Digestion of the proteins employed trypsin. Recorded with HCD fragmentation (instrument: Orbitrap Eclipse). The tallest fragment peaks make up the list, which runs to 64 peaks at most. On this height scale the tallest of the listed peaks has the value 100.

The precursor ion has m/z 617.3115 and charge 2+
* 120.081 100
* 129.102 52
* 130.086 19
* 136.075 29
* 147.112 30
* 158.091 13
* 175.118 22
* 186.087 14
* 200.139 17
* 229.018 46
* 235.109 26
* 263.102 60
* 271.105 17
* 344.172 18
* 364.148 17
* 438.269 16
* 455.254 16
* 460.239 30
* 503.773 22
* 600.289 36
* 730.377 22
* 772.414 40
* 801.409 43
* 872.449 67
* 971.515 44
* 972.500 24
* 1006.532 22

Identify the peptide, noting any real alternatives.
FDVAAEYYKK
Reliability: 0.99
Other contenders: nothing close

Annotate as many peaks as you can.
Imm-F	120.081
y1-H2O	129.102
y1-NH3	130.086
Imm-Y	136.075
y1	147.112
a2	235.109
b2	263.102
internal AEY	364.148
y3	438.269
y5	730.377
y6	801.409
y7	872.449
y8	971.515

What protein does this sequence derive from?
G-protein-signaling modulator 1 (GPSM1, Q86YR5), residues 265 to 274.

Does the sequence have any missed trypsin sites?
The peptide has 1, after K9.